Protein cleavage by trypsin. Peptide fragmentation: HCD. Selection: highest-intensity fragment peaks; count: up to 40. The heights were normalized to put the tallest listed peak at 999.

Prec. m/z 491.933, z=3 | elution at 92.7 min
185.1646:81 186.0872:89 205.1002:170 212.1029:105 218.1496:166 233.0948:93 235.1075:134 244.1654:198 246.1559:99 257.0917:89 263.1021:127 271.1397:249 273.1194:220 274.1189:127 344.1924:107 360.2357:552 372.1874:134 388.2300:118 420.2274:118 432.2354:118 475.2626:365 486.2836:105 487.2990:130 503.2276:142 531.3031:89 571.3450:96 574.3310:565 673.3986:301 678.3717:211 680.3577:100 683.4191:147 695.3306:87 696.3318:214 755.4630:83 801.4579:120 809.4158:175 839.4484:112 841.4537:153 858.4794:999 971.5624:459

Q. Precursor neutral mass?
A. With 1.00728 as the proton mass, (m/z − 1.00728) × 3 = 1472.777 Da.

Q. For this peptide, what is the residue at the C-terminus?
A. Residue: arginine (R).

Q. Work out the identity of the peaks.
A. y3 at 360.2357, y4 at 475.2626, y5 at 574.3310, y6 at 673.3986, y7 at 801.4579, y8 at 858.4794, y9 at 971.5624, y9^2+ at 486.2836, b2 at 233.0948, b5 at 503.2276, y8-17 at 841.4537, a2 at 205.1002, internal-GQ at 186.0872, internal-GNV at 271.1397, internal-TGN at 273.1194, internal-TGNV at 372.1874

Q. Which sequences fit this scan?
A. MTGNVIGQVVDGKR
Certainty: confident

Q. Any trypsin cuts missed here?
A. The missed-cleavage count is 1, with no cut after K13.

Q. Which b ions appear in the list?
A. b2 and b5.